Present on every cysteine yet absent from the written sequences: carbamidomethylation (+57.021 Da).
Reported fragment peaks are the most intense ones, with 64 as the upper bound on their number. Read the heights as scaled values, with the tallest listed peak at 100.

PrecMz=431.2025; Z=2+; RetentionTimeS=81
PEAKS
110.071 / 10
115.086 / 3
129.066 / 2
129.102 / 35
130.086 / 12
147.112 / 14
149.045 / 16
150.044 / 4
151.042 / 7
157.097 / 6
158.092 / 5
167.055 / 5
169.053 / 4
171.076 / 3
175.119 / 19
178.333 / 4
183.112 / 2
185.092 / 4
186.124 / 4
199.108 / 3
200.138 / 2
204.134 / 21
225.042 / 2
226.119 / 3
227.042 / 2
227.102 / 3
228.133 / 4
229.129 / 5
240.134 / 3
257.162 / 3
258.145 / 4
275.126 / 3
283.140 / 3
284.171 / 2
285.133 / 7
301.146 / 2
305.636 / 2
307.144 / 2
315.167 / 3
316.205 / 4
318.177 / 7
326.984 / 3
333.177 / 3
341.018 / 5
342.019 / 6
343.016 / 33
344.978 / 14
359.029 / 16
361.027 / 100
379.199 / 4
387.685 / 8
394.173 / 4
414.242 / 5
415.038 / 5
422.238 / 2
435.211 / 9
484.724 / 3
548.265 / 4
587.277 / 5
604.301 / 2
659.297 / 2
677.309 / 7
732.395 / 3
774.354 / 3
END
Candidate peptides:
#1 SPENTEGK (near certain)
Modifications: none
Monoisotopic mass: 860.3876 Da
Precursor mass error: +3.3 ppm
Explained intensity: 25%
Backbone bonds with an ion: 6 of 7
Protein: High mobility group nucleosome-binding domain-containing protein 3 (HMGN3, Q15651)
Organism: Homo sapiens
Peak annotations:
* 129.10 = y1-18
* 130.09 = y1-17
* 147.11 = y1
* 157.10 = a2
* 185.09 = b2
* 186.12 = y2-18
* 204.13 = y2
* 315.17 = y3-18
* 333.18 = y3
* 387.69 = y7^2
* 548.27 = y5
* 659.30 = y6-18
* 677.31 = y6

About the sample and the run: The analysed material came from Homo sapiens. The sample: strain: HEK293T; material: cells; genotype: overexpression of Flag-tagged Amuc_2172; treatment: bait: Flag-Amuc_2172; extract: anti-Flag immunoprecipitation. Proteins were subjected to digestion with trypsin. Peptides were fragmented with HCD and the spectra were recorded on Orbitrap Fusion Lumos.